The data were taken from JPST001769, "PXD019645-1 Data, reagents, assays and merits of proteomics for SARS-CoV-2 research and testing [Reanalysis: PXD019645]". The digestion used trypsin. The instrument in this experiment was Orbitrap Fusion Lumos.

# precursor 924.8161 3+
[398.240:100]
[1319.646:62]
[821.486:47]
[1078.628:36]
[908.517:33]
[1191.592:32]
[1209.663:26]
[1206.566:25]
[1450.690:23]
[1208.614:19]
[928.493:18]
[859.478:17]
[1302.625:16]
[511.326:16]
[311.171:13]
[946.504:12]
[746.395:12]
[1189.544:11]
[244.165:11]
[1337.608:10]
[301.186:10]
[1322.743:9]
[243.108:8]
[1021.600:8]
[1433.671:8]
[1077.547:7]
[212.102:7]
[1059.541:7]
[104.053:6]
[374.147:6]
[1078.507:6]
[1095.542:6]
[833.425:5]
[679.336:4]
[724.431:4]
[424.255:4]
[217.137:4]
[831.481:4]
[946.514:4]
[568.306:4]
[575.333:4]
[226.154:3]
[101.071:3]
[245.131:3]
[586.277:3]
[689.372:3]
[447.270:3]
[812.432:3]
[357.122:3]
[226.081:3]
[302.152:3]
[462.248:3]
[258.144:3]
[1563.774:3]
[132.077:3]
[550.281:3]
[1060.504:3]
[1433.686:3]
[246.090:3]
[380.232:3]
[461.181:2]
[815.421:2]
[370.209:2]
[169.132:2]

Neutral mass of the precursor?
2771.426 Da = 3 × (m/z − 1.00728).

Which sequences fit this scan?
IPVHQNGLSMNQMLMGLSPNVLPGPK, probability 99%

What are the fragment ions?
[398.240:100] [y4]
[1319.646:62] [b12]
[821.486:47] [y8]
[1078.628:36] [y11]
[908.517:33] [y9]
[1191.592:32] [b11]
[1209.663:26] [y12]
[1206.566:25] [?]
[1450.690:23] [b13]
[1208.614:19] [?]
[928.493:18] [b9-H2O]
[859.478:17] [b8]
[1302.625:16] [b12-NH3]
[511.326:16] [y5]
[311.171:13] [int PNV]
[946.504:12] [?]
[746.395:12] [b7]
[1189.544:11] [?]
[244.165:11] [y2]
[1337.608:10] [?]
[301.186:10] [y3]
[1322.743:9] [y13]
[243.108:8] [int QN]
[1021.600:8] [y10]
[1433.671:8] [b13-NH3]
[1077.547:7] [b10]
[212.102:7] [int PN]
[1059.541:7] [b10-H2O]
[104.053:6] [immonium M]
[374.147:6] [int MNQ]
[1078.507:6] [?]
[1095.542:6] [?]
[833.425:5] [?]
[679.336:4] [?]
[724.431:4] [y7]
[424.255:4] [int PNVL]
[217.137:4] [int ML-CO]
[831.481:4] [a8]
[946.514:4] [b9]
[568.306:4] [?]
[575.333:4] [b5]
[226.154:3] [y2-H2O]
[101.071:3] [immonium Q]
[245.131:3] [int ML]
[586.277:3] [?]
[689.372:3] [b6]
[447.270:3] [b4]
[812.432:3] [?]
[357.122:3] [?]
[226.081:3] [?]
[302.152:3] [int LMG]
[462.248:3] [int PVHQ]
[258.144:3] [int GLS]
[1563.774:3] [b14]
[132.077:3] [?]
[550.281:3] [?]
[1060.504:3] [?]
[1433.686:3] [?]
[246.090:3] [int MN]
[380.232:3] [?]
[461.181:2] [int SMNQ]
[815.421:2] [?]
[370.209:2] [?]
[169.132:2] [?]

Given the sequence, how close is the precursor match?
m/z (calc) = 924.8168; error = -0.7 ppm.

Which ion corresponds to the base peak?
The m/z 398.240 peak is y4, meaning the last 4 residues (PGPK), charge 1+.